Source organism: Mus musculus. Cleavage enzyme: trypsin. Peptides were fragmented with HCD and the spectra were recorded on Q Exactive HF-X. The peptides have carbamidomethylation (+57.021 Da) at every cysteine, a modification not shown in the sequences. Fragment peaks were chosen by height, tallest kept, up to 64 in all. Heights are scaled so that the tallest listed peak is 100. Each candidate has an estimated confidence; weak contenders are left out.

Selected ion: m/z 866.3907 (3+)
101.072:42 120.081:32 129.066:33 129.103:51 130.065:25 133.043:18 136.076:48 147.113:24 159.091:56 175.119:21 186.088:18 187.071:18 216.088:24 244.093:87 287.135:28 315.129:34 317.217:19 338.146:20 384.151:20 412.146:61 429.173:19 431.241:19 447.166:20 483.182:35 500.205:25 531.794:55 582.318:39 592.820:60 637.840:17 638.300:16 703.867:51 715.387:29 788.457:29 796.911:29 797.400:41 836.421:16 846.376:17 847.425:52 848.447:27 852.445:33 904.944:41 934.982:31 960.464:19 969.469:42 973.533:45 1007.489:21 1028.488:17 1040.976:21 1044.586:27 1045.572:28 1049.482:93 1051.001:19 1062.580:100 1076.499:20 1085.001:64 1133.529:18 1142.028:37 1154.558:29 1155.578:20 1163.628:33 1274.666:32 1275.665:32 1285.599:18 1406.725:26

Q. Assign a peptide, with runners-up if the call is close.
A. GADANACEDTWGWTPLHNAVQAGR
Reliability: 0.99

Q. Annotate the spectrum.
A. {"y10": 1062.58, "y18^2": 1049.48, "b3": 244.09, "y19^2": 1085.00, "b5-NH3": 412.15, "immonium W": 159.09, "y10^2": 531.79, "y15^2": 847.43, "y13^2": 703.87, "a2": 101.07, "y17^2": 969.47, "y16^2": 904.94, "y11^2": 582.32, "y20^2": 1142.03, "b6-NH3": 483.18, "b4": 315.13, "y8": 852.45, "b2": 129.07, "y11": 1163.63, "y14^2": 796.91, "y7": 715.39, "a4": 287.14, "y13": 1406.73, "b6": 500.21, "y1": 175.12, "y18-NH3^2": 1040.98, "y19-NH3^2": 1076.50, "y4": 431.24, "y17-H2O^2": 960.46, "b5": 429.17, "internal AN": 186.09, "internal AD": 187.07, "immonium C(cam)": 133.04}

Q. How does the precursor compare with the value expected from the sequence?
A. Error -0.4 ppm vs. calculated m/z 866.3911.

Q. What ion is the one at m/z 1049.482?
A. It is y18^2 at m/z 1049.482: the last 18 residues (CEDTWGWTPLHNAVQAGR), charge 2+.

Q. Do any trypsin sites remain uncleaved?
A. No site was missed.